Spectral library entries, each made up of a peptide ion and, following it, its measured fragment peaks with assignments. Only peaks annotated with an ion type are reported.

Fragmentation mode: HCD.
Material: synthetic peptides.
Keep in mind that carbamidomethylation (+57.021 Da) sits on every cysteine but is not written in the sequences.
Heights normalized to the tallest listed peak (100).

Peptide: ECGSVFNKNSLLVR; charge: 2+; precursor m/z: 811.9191
(175.119 9) (y1);(272.070 4) (b2-H2O);(274.187 3) (y2)
(290.081 4) (b2);(329.092 2) (b3-H2O);(387.271 3) (y3)
(416.123 7) (b4-H2O);(434.136 3) (b4);(500.357 2) (y4)
(505.207 2) (a5);(515.191 7) (b5-H2O);(533.204 4) (b5)
(545.822 3) (y9++);(587.388 4) (y5);(595.357 3) (y10++)
(638.872 3) (y11++);(662.259 2) (b6-H2O);(667.383 12) (y12++)
(701.430 12) (y6);(747.398 17) (y13++);(802.916 100) (precursor-H2O++)
(829.525 9) (y7);(943.569 15) (y8);(1073.610 2) (y9-NH3)
(1090.637 25) (y9);(1189.698 5) (y10);(1276.741 2) (y11)
(1333.756 7) (y12)
ID confidence: secure

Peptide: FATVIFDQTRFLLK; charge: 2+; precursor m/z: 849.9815
(120.081 57) (immonium F);(129.102 25) (y1-H2O);(130.086 14) (y1-NH3)
(147.113 19) (y1);(173.093 9) (internal AT);(173.128 34) (internal TV-CO)
(191.118 38) (a2);(201.123 23) (internal TV);(219.113 70) (b2)
(260.197 13) (y2);(261.160 10) (internal IF);(302.149 100) (b3-H2O)
(320.160 68) (b3);(376.187 8) (internal IFD);(391.233 12) (a4)
(401.218 38) (b4-H2O);(419.229 10) (b4);(888.532 12) (y7-NH3)
(905.555 48) (y7);(1020.584 29) (y8);(1150.634 9) (y9-NH3)
(1167.651 85) (y9);(1280.736 60) (y10);(1379.799 16) (y11)
(1480.854 8) (y12)
ID confidence: secure

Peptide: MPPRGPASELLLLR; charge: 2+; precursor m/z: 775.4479
(104.053 30) (immonium M);(112.087 11) (immonium R-NH3);(158.092 13) (y1-NH3)
(175.119 100) (y1);(199.180 13) (internal LL-CO);(201.105 34) (a2)
(227.175 15) (internal LL);(229.100 19) (b2);(271.176 18) (y2-NH3)
(308.143 13) (b3-H2O);(462.223 19) (b9++);(482.256 21) (b4)
(518.764 25) (b10++);(575.307 11) (b11++);(627.453 21) (y5)
(652.887 23) (y12-NH3++);(661.403 24) (y12++);(701.413 72) (y13-NH3++)
(709.927 34) (y13++);(766.442 22) (precursor-H2O++);(766.940 36) (precursor-NH3++)
(895.447 13) (a9);(923.441 36) (b9);(1011.624 20) (y9)
(1036.520 29) (b10);(1068.640 74) (y10);(1121.618 18) (a11)
(1149.615 20) (b11);(1262.707 21) (b12);(1304.765 51) (y12-NH3)
(1347.787 23) (a13);(1375.756 14) (b13)
ID confidence: secure

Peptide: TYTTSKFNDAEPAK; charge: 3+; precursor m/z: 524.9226
(120.081 7) (immonium F);(129.102 34) (y1-H2O);(130.086 14) (y1-NH3)
(136.076 26) (immonium Y);(141.103 4) (internal PA-CO);(147.113 16) (y1)
(169.097 5) (internal PA);(173.092 6) (internal AE-CO);(185.092 5) (internal TT-H2O)
(198.124 3) (internal SK-H2O);(201.087 9) (internal AE);(203.102 4) (internal TT)
(216.134 12) (internal SK);(218.150 8) (y2);(237.123 100) (a2)
(265.118 10) (b2);(315.202 47) (y3);(426.237 5) (y4-H2O)
(510.263 6) (y9++);(515.284 8) (y5);(553.778 5) (y10++)
(604.302 3) (y11++);(630.306 4) (y6);(654.826 5) (y12++)
(744.350 8) (y7);(891.420 16) (y8);(1106.539 4) (y10)
ID confidence: secure

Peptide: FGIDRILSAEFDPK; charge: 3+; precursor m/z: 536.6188
(120.081 57) (immonium F);(129.102 5) (y1-H2O);(147.113 4) (y1)
(159.077 3) (internal SA);(177.102 6) (a2);(201.086 3) (internal AE)
(205.097 12) (b2);(226.155 9) (y2-H2O);(244.165 100) (y2)
(263.102 4) (internal FD);(288.119 3) (internal SAE);(351.700 3) (b6++)
(374.135 4) (internal EFD-H2O);(392.145 3) (internal EFD);(408.243 3) (b7++)
(487.277 2) (b9++);(506.262 6) (y4);(551.797 6) (b10++)
(588.323 3) (y10++);(589.310 6) (b5);(635.303 8) (y5)
(645.838 17) (y11++);(682.847 6) (b12++);(706.340 8) (y6)
(730.891 70) (y13++);(793.372 22) (y7);(815.478 15) (b7)
(902.508 6) (b8);(973.546 8) (b9);(1102.589 7) (b10)
ID confidence: secure